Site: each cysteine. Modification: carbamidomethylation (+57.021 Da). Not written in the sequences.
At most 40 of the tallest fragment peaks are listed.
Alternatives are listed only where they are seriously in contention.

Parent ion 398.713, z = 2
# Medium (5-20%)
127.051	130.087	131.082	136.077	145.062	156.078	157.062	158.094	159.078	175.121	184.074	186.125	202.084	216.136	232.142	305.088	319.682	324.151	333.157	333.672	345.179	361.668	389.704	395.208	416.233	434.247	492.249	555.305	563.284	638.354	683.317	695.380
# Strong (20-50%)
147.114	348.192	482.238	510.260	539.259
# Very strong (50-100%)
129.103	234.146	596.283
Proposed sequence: TGKFESK - 0.99
Modifications: none
Chemical formula: C35H57N9O12
Intensity explained: 52%
Cleavages seen: 6 of 6
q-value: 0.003
Protein's organism: Trichoplusia ni
Observed mass: 795.411 Da
Peak identities:
m/z 147.11: y(1)+
m/z 234.15: y(2)+
m/z 510.26: y(4)+
m/z 638.35: y(5)+
m/z 319.68: y(5)++
m/z 695.38: y(6)+
m/z 348.19: y(6)++
m/z 159.08: b(2)+
m/z 434.25: b(4)+
m/z 563.28: b(5)+
m/z 129.10: y(1)-H2O+
m/z 130.09: y(1)-NH3+
m/z 216.14: y(2)-H2O+
m/z 345.18: y(3)-H2O+
m/z 492.25: y(4)-H2O+
m/z 416.23: b(4)-H2O+
m/z 131.08: a(2)+

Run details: Sample species: Trichoplusia ni. The sample: strain: High Five cells; material: purified recombinant human UBR4/KCMF1/CALM1 complex with copurified insect proteins; extract: HisTrap affinity and size-exclusion purification. Proteolysis: trypsin. Acquisition: HCD on Orbitrap Exploris 480.